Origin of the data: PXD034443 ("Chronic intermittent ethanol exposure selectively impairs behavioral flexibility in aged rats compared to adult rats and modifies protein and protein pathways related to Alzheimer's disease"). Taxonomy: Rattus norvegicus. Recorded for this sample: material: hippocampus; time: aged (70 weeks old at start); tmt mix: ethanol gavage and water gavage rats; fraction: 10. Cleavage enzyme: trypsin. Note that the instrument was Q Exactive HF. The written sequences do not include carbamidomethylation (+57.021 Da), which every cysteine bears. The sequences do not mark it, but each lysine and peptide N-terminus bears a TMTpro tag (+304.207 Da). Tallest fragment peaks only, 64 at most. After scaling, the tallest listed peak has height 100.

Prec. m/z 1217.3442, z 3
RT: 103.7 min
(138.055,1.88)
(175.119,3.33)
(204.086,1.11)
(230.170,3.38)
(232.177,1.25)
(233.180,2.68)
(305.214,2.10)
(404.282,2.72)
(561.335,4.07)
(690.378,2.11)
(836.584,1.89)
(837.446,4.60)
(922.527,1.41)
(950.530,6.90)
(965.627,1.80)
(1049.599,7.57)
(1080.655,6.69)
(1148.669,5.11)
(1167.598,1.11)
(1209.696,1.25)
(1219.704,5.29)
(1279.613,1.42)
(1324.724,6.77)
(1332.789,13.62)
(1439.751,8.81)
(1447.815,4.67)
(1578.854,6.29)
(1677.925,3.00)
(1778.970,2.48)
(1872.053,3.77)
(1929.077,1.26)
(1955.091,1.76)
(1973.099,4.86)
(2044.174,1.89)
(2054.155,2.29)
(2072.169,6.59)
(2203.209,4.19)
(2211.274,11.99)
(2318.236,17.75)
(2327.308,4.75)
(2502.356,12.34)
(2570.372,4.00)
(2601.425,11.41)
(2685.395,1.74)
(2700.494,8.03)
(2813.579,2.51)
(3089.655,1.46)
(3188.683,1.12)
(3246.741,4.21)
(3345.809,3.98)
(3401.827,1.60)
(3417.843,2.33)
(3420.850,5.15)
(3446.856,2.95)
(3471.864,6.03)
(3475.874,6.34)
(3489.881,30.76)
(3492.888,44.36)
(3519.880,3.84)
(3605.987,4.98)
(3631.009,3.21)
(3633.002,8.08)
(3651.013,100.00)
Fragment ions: {"y1": 175.119, "y5": 561.335, "y6": 690.378, "y7": 837.446, "y8": 950.530, "y9": 1049.599, "y10": 1148.669, "y11": 1219.704, "y12": 1332.789, "y13": 1447.815, "y14": 1578.854, "y15": 1677.925, "y16": 1778.970, "y17": 2211.274, "y20": 2570.372, "y21": 2685.395, "y23": 3246.741, "b1": 404.282, "b2": 836.584, "b3": 965.627, "b4": 1080.655, "b5": 1209.696, "b6": 1324.724, "b7": 1439.751, "b8": 1872.053, "b9": 1973.099, "b10": 2072.169, "b11": 2203.209, "b12": 2318.236, "b14": 2502.356, "b15": 2601.425, "b16": 2700.494, "b17": 2813.579, "b9-H2O": 1955.091, "b10-H2O": 2054.155, "b22-NH3": 3345.809, "a10": 2044.174, "intact tag": 305.214}
Ranking:
  VKEDEDDKTVMDLAVVLFETATLR	high
PTMs: only the fixed ones | Monoisotopic mass: 3649.0106 Da | Precursor error: +0.0 ppm | Intensity explained: 46% | Cleavages seen: 20 of 23 | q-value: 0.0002 | Source protein: Endoplasmin (Hsp90b1, Q66HD0) | Taxon: Rattus norvegicus | Stretches of unproven order: T20-L23